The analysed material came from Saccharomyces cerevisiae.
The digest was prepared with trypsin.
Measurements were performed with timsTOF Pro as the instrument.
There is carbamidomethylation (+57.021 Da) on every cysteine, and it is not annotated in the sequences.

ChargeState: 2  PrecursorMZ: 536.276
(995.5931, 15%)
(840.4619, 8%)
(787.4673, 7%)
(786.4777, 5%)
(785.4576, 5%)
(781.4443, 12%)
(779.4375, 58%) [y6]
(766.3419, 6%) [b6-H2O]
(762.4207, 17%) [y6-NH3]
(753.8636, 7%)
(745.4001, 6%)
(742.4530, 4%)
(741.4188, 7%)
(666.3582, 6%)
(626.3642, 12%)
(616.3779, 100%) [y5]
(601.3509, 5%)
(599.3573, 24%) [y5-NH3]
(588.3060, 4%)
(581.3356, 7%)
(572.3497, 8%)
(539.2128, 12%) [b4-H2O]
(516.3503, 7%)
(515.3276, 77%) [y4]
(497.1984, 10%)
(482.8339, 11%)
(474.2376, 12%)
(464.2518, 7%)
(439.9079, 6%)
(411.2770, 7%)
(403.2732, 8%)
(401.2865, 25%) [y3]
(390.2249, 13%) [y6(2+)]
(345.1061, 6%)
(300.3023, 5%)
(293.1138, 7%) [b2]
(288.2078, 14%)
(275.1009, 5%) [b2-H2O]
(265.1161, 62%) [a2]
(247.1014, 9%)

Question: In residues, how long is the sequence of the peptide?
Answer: The peptide has 8 residues.

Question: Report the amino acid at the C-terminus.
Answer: R (arginine).

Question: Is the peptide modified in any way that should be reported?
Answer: No, none.

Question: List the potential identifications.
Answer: EYYTNIIR
Match confidence: confident

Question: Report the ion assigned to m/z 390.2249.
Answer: The peak at m/z 390.2249 belongs to y6(2+), i.e. the last 6 residues (YTNIIR), charge 2+.

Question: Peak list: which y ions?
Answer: y3, y4, y5 and y6.